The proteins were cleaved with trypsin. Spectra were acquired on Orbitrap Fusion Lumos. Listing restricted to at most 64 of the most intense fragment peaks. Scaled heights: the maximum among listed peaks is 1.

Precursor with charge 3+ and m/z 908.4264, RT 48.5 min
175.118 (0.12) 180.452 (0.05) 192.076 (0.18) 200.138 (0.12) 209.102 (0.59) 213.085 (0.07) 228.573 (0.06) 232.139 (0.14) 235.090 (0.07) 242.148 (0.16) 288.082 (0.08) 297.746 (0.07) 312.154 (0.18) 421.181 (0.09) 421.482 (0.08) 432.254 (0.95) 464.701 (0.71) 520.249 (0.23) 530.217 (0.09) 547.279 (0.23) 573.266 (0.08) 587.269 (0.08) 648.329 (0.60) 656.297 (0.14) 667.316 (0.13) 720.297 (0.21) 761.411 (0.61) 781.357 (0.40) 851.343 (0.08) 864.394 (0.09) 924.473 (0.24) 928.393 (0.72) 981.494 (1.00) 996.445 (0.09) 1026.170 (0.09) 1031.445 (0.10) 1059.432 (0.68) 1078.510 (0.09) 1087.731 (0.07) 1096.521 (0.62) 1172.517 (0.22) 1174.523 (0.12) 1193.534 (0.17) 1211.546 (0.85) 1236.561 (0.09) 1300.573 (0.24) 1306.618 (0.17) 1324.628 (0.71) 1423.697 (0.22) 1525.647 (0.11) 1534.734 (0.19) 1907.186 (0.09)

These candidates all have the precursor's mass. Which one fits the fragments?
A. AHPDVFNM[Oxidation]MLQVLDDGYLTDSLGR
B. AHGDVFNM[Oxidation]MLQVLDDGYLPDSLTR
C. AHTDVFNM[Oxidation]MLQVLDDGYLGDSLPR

Answer: A
Match counts for b and y ions: 23 for A, 2 for B and 2 for C.

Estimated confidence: 0.99
Fragment ions: {"y1": 175.118, "b2": 209.102, "int. PD": 213.085, "y2": 232.139, "int. LQ": 242.148, "int. DDG": 288.082, "int. PDV": 312.154, "b4": 421.181, "y4": 432.254, "b8²⁺": 464.701, "b5": 520.249, "b9²⁺": 530.217, "y5": 547.279, "int. PDVFN": 573.266, "y6": 648.329, "b6": 667.316, "int. PDVFNM[Oxidation]": 720.297, "y7": 761.411, "b7": 781.357, "b8-CH4SO": 864.394, "y8": 924.473, "b8": 928.393, "y9": 981.494, "b9": 1059.432, "y10-H2O": 1078.510, "y10": 1096.521, "b10": 1172.517, "y11-H2O": 1193.534, "y11": 1211.546, "b11": 1300.573, "y12-H2O": 1306.618, "y12": 1324.628, "y13": 1423.697, "y14-NH3": 1534.734}